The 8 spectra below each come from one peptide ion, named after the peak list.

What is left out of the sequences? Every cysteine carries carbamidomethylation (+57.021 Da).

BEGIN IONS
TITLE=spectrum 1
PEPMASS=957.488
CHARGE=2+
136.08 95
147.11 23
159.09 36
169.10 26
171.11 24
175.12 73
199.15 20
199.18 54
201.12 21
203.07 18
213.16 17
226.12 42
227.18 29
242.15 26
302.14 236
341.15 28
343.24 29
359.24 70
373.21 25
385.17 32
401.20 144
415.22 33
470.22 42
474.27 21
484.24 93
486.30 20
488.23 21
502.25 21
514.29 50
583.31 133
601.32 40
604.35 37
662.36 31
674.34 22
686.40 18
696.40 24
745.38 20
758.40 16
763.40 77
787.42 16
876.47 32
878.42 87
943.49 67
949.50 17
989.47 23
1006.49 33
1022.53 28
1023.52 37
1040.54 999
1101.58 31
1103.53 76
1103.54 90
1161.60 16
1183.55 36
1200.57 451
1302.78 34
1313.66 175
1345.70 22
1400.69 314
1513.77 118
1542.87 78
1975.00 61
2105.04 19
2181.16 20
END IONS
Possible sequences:
- SDVVLSLCPPTAAEDLAR (99%)
Interpreted peaks:
m/z 175.12: y1+ +R
m/z 359.24: y3+ +LA
m/z 474.27: y4+ +D
m/z 674.34: y6+ +AE
m/z 943.49: y9+ +PTA
m/z 1040.54: y10+ +P
m/z 1200.57: y11+ +C
m/z 1313.66: y12+ +L
m/z 1400.69: y13+ +S
m/z 1513.77: y14+ +L
m/z 203.07: b2+ +SD
m/z 302.14: b3+ +V
m/z 401.20: b4+ +V
m/z 514.29: b5+ +L
m/z 601.32: b6+ +S
m/z 1022.53: y10-H2O+
m/z 1023.52: y10-NH3+
m/z 1183.55: y11-NH3+
m/z 583.31: b6-H2O+
m/z 696.40: b7-H2O+
m/z 373.21: a4+
m/z 199.15: internal VV
m/z 201.12: internal LS
m/z 213.16: internal VL
m/z 470.22: internal PTAAE

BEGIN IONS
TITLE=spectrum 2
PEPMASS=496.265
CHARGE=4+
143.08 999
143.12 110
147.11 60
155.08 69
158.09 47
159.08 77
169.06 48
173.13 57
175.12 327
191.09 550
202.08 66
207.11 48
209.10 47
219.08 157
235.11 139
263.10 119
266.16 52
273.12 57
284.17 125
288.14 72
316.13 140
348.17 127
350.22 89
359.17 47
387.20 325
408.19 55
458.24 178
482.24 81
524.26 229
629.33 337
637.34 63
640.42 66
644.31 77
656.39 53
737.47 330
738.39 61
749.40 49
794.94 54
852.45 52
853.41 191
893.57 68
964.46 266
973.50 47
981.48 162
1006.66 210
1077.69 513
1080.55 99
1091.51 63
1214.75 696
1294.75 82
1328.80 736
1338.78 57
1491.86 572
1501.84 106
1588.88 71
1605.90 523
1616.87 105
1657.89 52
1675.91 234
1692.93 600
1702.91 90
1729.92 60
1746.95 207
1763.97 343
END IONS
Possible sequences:
- SMASNYNHALRPPVVAVR (99%)
Interpreted peaks:
m/z 175.12: y1+ +R
m/z 640.42: y6+
m/z 737.47: y7+ +P
m/z 893.57: y8+ +R
m/z 1006.66: y9+ +L
m/z 1077.69: y10+ +A
m/z 1214.75: y11+ +H
m/z 1328.80: y12+ +N
m/z 1491.86: y13+ +Y
m/z 1605.90: y14+ +N
m/z 1692.93: y15+ +S
m/z 1763.97: y16+ +A
m/z 219.08: b2+ +SM
m/z 158.09: y1-NH3+
m/z 656.39: y12-NH3++
m/z 1588.88: y14-NH3+
m/z 794.94: y14-NH3++
m/z 1675.91: y15-NH3+
m/z 1746.95: y16-NH3+
m/z 191.09: a2+
m/z 159.08: internal AS
m/z 202.08: internal SN
m/z 209.10: internal HA
m/z 273.12: internal ASN

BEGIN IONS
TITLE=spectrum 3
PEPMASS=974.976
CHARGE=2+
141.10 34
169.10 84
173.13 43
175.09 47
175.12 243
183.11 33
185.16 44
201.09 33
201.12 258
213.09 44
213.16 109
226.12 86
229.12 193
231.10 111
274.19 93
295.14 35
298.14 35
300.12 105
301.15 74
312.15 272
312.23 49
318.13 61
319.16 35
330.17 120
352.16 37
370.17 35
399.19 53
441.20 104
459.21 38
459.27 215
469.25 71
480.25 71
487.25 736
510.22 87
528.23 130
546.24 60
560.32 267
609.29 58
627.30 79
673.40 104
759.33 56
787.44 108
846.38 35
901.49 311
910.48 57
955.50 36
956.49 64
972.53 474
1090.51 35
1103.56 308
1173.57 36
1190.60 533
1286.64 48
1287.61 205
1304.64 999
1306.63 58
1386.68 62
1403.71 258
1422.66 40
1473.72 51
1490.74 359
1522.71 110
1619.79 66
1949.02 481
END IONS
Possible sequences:
- DLTESVNSMANNLTGQVR (99%)
Interpreted peaks:
m/z 175.12: y1+ +R
m/z 274.19: y2+ +V
m/z 459.27: y4+ +GQ
m/z 560.32: y5+ +T
m/z 673.40: y6+ +L
m/z 787.44: y7+ +N
m/z 901.49: y8+ +N
m/z 972.53: y9+ +A
m/z 1103.56: y10+ +M
m/z 1190.60: y11+ +S
m/z 1304.64: y12+ +N
m/z 1403.71: y13+ +V
m/z 1490.74: y14+ +S
m/z 1619.79: y15+ +E
m/z 229.12: b2+ +DL
m/z 330.17: b3+ +T
m/z 459.21: b4+ +E
m/z 546.24: b5+ +S
m/z 846.38: b8+ +VNS
m/z 955.50: y9-NH3+
m/z 1173.57: y11-NH3+
m/z 1286.64: y12-H2O+
m/z 1287.61: y12-NH3+
m/z 1386.68: y13-NH3+
m/z 1473.72: y14-NH3+
m/z 312.15: b3-H2O+
m/z 441.20: b4-H2O+
m/z 528.23: b5-H2O+
m/z 627.30: b6-H2O+
m/z 201.12: a2+
m/z 213.09: internal TE-H2O
m/z 231.10: internal TE
m/z 300.12: internal TES-H2O
m/z 301.15: internal SVN
m/z 318.13: internal TES

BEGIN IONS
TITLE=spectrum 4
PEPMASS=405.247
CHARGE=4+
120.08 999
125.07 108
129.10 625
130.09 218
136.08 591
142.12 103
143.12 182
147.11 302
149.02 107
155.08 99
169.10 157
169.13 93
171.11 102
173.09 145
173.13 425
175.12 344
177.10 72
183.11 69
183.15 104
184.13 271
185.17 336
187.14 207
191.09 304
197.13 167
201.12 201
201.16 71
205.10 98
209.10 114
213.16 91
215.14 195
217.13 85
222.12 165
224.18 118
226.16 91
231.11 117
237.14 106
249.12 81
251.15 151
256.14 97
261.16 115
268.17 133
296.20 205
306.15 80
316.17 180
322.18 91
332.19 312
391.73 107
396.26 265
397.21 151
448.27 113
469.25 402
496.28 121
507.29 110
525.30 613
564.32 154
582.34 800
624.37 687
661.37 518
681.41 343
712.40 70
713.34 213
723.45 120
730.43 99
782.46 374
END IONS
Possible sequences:
- KPAVEVVLTVLHAGGK (99%)
Interpreted peaks:
m/z 147.11: y1+ +K
m/z 261.16: y3+ +GG
m/z 332.19: y4+ +A
m/z 469.25: y5+ +H
m/z 582.34: y6+ +L
m/z 681.41: y7+ +V
m/z 782.46: y8+ +T
m/z 391.73: y8++
m/z 448.27: y9++ +L
m/z 226.16: b2+ +KP
m/z 396.26: b4+ +AV
m/z 525.30: b5+ +E
m/z 624.37: b6+ +V
m/z 723.45: b7+ +V
m/z 129.10: y1-H2O+
m/z 130.09: y1-NH3+
m/z 507.29: b5-H2O+
m/z 268.17: internal PAV
m/z 397.21: internal PAVE
m/z 496.28: internal PAVEV

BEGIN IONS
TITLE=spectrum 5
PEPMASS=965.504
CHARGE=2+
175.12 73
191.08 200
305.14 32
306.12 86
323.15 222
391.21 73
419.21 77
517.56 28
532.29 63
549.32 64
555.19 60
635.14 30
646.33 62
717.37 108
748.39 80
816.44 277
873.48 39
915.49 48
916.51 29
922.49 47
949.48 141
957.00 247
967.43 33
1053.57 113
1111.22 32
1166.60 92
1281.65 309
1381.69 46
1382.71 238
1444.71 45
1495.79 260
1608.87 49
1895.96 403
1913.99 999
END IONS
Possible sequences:
- QGHILTNNHVVASAAQGGR (90%)
Interpreted peaks:
m/z 175.12: y1+ +R
m/z 646.33: y7+
m/z 717.37: y8+ +A
m/z 816.44: y9+ +V
m/z 915.49: y10+ +V
m/z 1166.60: y12+ +NH
m/z 1381.69: y14+ +TN
m/z 323.15: b3+ +QGH
m/z 549.32: b5+ +IL
m/z 305.14: b3-H2O+
m/z 306.12: b3-NH3+
m/z 419.21: b4-NH3+
m/z 532.29: b5-NH3+
m/z 1495.79: b15-H2O+
m/z 748.39: b15-H2O++
m/z 957.00: parent-NH3++

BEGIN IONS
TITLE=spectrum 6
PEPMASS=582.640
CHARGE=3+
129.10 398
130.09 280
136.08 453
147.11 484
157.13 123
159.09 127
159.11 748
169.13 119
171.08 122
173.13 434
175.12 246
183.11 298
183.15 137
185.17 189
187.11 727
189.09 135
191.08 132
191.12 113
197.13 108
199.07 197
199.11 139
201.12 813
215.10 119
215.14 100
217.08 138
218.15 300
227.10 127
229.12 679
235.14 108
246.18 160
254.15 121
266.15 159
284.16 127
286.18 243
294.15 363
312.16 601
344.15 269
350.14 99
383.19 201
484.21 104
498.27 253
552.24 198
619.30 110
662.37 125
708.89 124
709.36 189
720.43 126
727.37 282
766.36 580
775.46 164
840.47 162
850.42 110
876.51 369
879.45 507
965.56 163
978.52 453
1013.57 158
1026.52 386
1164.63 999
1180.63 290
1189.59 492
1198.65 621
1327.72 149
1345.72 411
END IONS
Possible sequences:
- ESLAFGAGHTLTETLAK (99%)
Interpreted peaks:
m/z 147.11: y1+ +K
m/z 218.15: y2+ +A
m/z 662.37: y6+
m/z 775.46: y7+ +L
m/z 876.51: y8+ +T
m/z 1013.57: y9+ +H
m/z 1198.65: y12+ +GAG
m/z 1345.72: y13+ +F
m/z 708.89: y14++ +A
m/z 217.08: b2+ +ES
m/z 129.10: y1-H2O+
m/z 130.09: y1-NH3+
m/z 201.12: y2-NH3+
m/z 1180.63: y12-H2O+
m/z 1327.72: y13-H2O+
m/z 199.07: b2-H2O+
m/z 312.16: b3-H2O+
m/z 383.19: b4-H2O+
m/z 189.09: a2+
m/z 286.18: internal TLA

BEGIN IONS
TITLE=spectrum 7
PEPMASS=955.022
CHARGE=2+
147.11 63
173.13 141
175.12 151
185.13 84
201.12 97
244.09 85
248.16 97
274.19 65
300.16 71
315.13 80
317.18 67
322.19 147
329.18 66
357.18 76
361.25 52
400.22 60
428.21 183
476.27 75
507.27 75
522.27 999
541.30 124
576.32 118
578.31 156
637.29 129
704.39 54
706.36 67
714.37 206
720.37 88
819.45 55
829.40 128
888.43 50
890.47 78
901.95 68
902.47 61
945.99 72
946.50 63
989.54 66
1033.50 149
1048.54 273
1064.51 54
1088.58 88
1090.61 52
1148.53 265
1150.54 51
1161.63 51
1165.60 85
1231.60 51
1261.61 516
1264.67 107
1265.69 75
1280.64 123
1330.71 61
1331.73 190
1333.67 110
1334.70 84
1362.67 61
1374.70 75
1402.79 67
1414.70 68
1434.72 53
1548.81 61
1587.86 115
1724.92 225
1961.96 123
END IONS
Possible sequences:
- ALHGQAQLTSVVEVDITK (99%)
Interpreted peaks:
m/z 147.11: y1+ +K
m/z 248.16: y2+ +T
m/z 361.25: y3+ +I
m/z 476.27: y4+ +D
m/z 704.39: y6+ +EV
m/z 989.54: y9+ +SVV
m/z 1090.61: y10+ +T
m/z 1331.73: y12+ +QL
m/z 1402.79: y13+ +A
m/z 1587.86: y15+ +GQ
m/z 1724.92: y16+ +H
m/z 185.13: b2+ +AL
m/z 322.19: b3+ +H
m/z 507.27: b5+ +GQ
m/z 578.31: b6+ +A
m/z 706.36: b7+ +Q
m/z 819.45: b8+ +L
m/z 1334.70: b13+
m/z 1548.81: b15+ +VD
m/z 1088.58: b11-H2O+
m/z 946.50: parent-NH3++

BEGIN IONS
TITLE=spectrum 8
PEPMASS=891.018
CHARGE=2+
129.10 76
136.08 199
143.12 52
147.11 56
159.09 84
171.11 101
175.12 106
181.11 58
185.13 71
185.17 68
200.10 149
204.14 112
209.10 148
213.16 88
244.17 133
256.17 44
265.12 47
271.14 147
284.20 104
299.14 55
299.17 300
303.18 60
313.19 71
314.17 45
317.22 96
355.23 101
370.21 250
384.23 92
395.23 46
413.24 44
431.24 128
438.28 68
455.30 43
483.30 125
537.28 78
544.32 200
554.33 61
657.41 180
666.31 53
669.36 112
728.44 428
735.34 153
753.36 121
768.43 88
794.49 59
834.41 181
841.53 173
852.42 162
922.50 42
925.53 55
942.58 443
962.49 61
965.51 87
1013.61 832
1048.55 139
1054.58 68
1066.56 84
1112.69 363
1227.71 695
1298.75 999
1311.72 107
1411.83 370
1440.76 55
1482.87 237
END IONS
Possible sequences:
- VAQALADVATIAILQQR (99%)
Interpreted peaks:
m/z 175.12: y1+ +R
m/z 303.18: y2+ +Q
m/z 431.24: y3+ +Q
m/z 544.32: y4+ +L
m/z 657.41: y5+ +I
m/z 728.44: y6+ +A
m/z 841.53: y7+ +I
m/z 942.58: y8+ +T
m/z 1013.61: y9+ +A
m/z 1112.69: y10+ +V
m/z 1227.71: y11+ +D
m/z 1298.75: y12+ +A
m/z 1411.83: y13+ +L
m/z 1482.87: y14+ +A
m/z 171.11: b2+ +VA
m/z 299.17: b3+ +Q
m/z 370.21: b4+ +A
m/z 483.30: b5+ +L
m/z 554.33: b6+ +A
m/z 669.36: b7+ +D
m/z 768.43: b8+ +V
m/z 922.50: b10-H2O+
m/z 143.12: a2+
m/z 455.30: a5+
m/z 185.13: internal AL
m/z 200.10: internal AQ
m/z 256.17: internal ALA
m/z 271.14: internal AQA
m/z 313.19: internal QAL
m/z 355.23: internal ILQ
m/z 384.23: internal AQAL

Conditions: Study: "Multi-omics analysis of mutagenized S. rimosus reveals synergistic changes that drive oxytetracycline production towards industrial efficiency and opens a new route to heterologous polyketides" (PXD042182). The analysed material came from Streptomyces rimosus subsp. rimosus. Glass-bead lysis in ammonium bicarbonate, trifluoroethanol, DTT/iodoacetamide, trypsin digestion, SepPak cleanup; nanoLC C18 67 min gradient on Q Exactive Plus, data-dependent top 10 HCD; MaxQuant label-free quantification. For digestion, trypsin was used. Multiply charged fragments may be listed at their singly charged m/z, since the data were charge-deconvoluted.